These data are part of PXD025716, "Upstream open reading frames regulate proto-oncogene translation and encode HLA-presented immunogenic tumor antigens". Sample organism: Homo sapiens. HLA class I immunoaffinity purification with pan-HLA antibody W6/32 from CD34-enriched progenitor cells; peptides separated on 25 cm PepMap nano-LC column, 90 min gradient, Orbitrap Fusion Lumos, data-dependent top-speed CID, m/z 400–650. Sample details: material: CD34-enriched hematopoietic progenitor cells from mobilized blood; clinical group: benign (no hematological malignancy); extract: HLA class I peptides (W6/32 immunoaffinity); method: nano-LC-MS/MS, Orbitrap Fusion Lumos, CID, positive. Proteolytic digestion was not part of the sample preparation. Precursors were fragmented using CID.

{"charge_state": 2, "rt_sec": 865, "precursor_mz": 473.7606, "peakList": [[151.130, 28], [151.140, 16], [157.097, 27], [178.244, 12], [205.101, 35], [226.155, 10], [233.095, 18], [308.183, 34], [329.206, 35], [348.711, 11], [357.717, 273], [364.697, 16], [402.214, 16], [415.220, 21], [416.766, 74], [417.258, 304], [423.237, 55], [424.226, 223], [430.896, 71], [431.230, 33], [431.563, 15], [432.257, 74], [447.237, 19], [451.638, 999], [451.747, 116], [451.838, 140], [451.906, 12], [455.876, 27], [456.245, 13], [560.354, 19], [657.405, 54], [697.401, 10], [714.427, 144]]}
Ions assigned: 432.257 -> y4; 560.354 -> y5; 657.405 -> y6; 329.206 -> y6++; 714.427 -> y7; 357.717 -> y7++; 423.237 -> y8++; 233.095 -> b2; 364.697 -> b7++; 415.220 -> b8++; 697.401 -> y7-NH3; 348.711 -> y7-H2O++; 205.101 -> a2
First choice: TMGPKGRTV (99%)
Mass error: +0.1 ppm
Intensity explained: 26%
Bond coverage: 7 of 8
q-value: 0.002
Organism: Homo sapiens